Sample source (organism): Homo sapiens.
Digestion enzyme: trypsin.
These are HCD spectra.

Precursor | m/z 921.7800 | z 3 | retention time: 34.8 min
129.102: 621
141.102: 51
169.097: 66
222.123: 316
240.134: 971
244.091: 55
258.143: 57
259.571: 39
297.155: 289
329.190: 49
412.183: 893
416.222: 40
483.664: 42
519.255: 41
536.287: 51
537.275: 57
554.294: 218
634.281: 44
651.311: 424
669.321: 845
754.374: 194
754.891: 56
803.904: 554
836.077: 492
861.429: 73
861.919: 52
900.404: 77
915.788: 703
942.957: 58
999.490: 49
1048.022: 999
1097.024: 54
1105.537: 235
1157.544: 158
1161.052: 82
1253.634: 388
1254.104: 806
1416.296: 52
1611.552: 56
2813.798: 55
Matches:
1. EKPAQDPLYDVPN[Deamidated]ASGGQAGGPQRPGR | 35%
2. EKPAQDPLYDVPNASGGQ[Deamidated]AGGPQRPGR | 25%
3. EKPAQDPLYDVPNASGGQAGGPQ[Deamidated]RPGR | 25%
Precursor neutral mass: 2762.318 Da
Annotation, assuming the first:
129.102: 621 ?
141.102: 51 ?
169.097: 66 b3-H2O++
222.123: 316 ?
240.134: 971 b2-H2O
244.091: 55 QD internal
258.143: 57 b2
259.571: 39 ?
297.155: 289 PAQ internal
329.190: 49 y3
412.183: 893 PAQD internal
416.222: 40 ?
483.664: 42 ?
519.255: 41 ?
536.287: 51 b5-H2O
537.275: 57 b5-NH3
554.294: 218 b5
634.281: 44 ?
651.311: 424 b6-H2O
669.321: 845 b6
754.374: 194 y16++
754.891: 56 ?
803.904: 554 y17++
836.077: 492 y25+++
861.429: 73 y18++
861.919: 52 b17-H2O++
900.404: 77 ?
915.788: 703 prec-H2O+++
942.957: 58 y19++
999.490: 49 y20++
1048.022: 999 y21++
1097.024: 54 y22-NH3++
1105.537: 235 y22++
1157.544: 158 b10
1161.052: 82 y23-NH3++
1253.634: 388 ?
1254.104: 806 ?
1416.296: 52 ?
1611.552: 56 ?
2813.798: 55 ?